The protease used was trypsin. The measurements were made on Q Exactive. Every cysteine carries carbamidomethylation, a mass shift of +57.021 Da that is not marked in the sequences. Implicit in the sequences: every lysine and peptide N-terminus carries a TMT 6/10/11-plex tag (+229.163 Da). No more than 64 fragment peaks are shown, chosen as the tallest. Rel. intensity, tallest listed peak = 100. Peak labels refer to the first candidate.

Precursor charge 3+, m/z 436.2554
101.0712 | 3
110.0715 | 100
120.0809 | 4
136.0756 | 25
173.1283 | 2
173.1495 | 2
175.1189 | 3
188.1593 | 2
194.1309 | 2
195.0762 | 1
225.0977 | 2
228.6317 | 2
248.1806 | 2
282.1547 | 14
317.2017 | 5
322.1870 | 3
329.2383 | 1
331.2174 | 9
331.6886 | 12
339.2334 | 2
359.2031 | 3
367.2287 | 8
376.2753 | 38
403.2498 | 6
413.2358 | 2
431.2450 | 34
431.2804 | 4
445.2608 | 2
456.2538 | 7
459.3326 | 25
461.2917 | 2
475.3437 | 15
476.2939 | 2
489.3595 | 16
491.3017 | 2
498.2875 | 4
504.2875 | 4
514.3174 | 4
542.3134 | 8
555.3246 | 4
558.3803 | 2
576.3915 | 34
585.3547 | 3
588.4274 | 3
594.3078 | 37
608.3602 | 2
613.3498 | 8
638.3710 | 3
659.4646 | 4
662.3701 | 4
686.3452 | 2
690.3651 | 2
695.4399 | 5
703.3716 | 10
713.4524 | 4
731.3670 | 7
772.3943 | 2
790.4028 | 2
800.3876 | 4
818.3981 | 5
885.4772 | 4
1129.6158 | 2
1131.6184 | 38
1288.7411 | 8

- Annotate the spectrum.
  y1: 376.2753
y2: 489.3595
y3: 576.3915
y4: 713.4524
b1: 317.2017
b2: 431.2450
b3: 594.3078
b4: 731.3670
b5: 818.3981
y3-H2O: 558.3803
y4-H2O: 695.4399
b2-H2O: 413.2358
b5-H2O: 800.3876
a2: 403.2498
a4: 703.3716
a5: 790.4028
HS internal: 225.0977
immonium H: 110.0715
immonium Y: 136.0756

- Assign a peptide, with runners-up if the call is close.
  SNYHSLK
Est. probability: 0.99

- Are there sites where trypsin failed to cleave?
  It has none.

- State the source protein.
  Aspartate carbamoyltransferase catalytic subunit (pyrB, P65617), residues 164 to 170.

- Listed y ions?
  y1, y2, y3 and y4.

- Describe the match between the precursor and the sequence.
  Error in ppm: -0.2 (calculated m/z 436.2555).